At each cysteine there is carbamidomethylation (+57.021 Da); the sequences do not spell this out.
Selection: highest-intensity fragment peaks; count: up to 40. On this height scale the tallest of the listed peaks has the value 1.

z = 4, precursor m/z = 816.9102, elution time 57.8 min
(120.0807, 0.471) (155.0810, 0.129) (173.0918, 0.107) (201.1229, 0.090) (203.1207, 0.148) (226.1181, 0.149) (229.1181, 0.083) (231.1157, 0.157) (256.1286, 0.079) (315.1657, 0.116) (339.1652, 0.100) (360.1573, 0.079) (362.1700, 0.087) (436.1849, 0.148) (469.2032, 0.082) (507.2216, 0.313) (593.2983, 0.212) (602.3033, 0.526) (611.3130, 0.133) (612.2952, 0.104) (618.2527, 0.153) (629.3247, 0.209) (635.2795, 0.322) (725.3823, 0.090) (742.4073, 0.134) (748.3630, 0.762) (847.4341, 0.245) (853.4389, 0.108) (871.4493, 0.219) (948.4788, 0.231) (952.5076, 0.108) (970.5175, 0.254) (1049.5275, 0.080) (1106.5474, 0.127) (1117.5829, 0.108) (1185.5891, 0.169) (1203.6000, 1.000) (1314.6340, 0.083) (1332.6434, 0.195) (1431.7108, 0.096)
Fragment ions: 436.1849 y3 +CEK; 507.2216 y4 +A; 635.2795 y5 +Q; 748.3630 y6 +L; 847.4341 y7 +V; 948.4788 y8 +T; 1049.5275 y9 +T; 1106.5474 y10 +G; 1203.6000 y11 +P; 602.3033 y11²⁺; 1332.6434 y12 +E; 1431.7108 y13 +V; 173.0918 b2 +AT; 315.1657 b4 +AA; 629.3247 b7 +SNL; 742.4073 b8 +I; 871.4493 b9 +E; 970.5175 b10 +V; 1117.5829 b11 +F; 618.2527 y5-NH3; 1185.5891 y11-H2O; 593.2983 y11-H2O²⁺; 155.0810 b2-H2O; 226.1181 b3-H2O; 611.3130 b7-H2O; 612.2952 b7-NH3; 725.3823 b8-NH3; 853.4389 b9-H2O; 952.5076 b10-H2O; 201.1229 internal-TV; 203.1207 internal-VM-CO; 229.1181 internal-EV; 231.1157 internal-VM; 256.1286 internal-PGT; 360.1573 internal-MVE; 362.1700 internal-FVD; 120.0807 Imm-F
Possible identities:
1. ATAASNLIEVFVDGQSVMVEPGTTVLQACEK [0.99]
Cleavages seen: 18 of 30
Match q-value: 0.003
Protein: NADH-ubiquinone oxidoreductase 75 kDa subunit, mitochondrial (NDUFS1, P28331)
Protein positions: 25-55
Termini: one end was not made by the enzyme
Order not shown by the fragments: A1-T2, S5-L7, V12-M18, C29-K31

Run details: The sample is from Homo sapiens. The protein sample was treated with trypsin for digestion. These are HCD spectra acquired on Q Exactive.